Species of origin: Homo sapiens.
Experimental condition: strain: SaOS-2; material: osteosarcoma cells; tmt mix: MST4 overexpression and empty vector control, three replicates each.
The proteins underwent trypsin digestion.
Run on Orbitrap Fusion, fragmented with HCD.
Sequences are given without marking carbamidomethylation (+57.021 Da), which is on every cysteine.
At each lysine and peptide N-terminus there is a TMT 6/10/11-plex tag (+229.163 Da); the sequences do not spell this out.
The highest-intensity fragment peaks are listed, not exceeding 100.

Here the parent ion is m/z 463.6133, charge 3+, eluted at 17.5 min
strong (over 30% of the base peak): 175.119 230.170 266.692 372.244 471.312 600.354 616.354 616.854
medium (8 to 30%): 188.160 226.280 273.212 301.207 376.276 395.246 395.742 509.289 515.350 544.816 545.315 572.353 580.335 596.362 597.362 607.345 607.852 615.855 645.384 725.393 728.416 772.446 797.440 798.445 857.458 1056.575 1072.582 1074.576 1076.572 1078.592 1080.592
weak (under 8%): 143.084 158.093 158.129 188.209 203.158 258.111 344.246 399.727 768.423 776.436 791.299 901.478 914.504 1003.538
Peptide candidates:
  AAVEQEKR [confident]
Modified residues: only the fixed ones | Elemental formula: C54[13C]8H107N15[15N]2O18 | Precursor mass error: -0.6 ppm | Intensity explained: 48% | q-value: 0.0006 | Organism: Homo sapiens | Precursor neutral mass: 1387.818 Da
Fragment annotation:
y1-NH3	158.09
y1	175.12
intact tag	230.17
int. EQ	258.11
y2++	266.69
a1	273.21
b1	301.21
a2	344.25
b2	372.24
y4++	395.25
b3	471.31
y2-NH3	515.35
y7++	544.82
y7++ isotope	545.32
b4	600.35
b5	728.42
y4-NH3	772.45
b6	857.46